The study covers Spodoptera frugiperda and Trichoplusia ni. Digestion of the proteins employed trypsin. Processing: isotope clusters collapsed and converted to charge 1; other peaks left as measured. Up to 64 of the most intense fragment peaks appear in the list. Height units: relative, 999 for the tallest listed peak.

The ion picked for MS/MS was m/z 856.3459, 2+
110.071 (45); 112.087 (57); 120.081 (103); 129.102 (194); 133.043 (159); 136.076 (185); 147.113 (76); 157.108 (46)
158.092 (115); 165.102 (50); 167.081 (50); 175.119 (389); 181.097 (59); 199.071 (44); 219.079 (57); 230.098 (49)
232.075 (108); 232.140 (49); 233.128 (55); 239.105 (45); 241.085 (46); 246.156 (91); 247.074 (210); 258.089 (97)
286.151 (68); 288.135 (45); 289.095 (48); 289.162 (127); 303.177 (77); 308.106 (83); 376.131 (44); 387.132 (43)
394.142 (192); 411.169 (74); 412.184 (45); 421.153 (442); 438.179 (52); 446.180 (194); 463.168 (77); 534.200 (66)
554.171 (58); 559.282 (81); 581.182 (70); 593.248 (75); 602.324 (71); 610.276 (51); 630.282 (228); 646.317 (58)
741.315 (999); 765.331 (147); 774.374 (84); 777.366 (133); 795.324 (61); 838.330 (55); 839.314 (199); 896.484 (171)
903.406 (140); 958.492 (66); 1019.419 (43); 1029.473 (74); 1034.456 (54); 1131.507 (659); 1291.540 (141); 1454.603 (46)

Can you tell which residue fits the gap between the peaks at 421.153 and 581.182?
The separation is 160.029, consistent with cysteine (C) with carbamidomethylation at residue mass 160.031.

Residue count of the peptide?
14 residues in total.

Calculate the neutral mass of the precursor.
From (m/z − 1.00728) × 2 we get 1710.677 Da.

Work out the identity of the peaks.
112.087 imm(R-NH3) | 133.043 a1 | 136.076 imm(Y) | 157.108 y1-H2O | 158.092 y1-NH3 | 175.119 y1 | 230.098 a2 | 246.156 y2 | 258.089 b2 | 421.153 b3 | 559.282 y5 | 581.182 b4 | 646.317 y6 | 774.374 y7 | 1034.456 y9 | 1131.507 y10 | 1291.540 y11 | 1454.603 y12

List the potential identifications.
{"C(cam)PYC(cam)PMEQSPSEAR": 0.99}

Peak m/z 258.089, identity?
m/z 258.089 is b2: the first 2 residues (CP), charge 1+.

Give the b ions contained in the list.
b2, b3 and b4.

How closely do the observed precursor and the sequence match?
The error is -1.6 ppm relative to the theoretical m/z of 856.3473.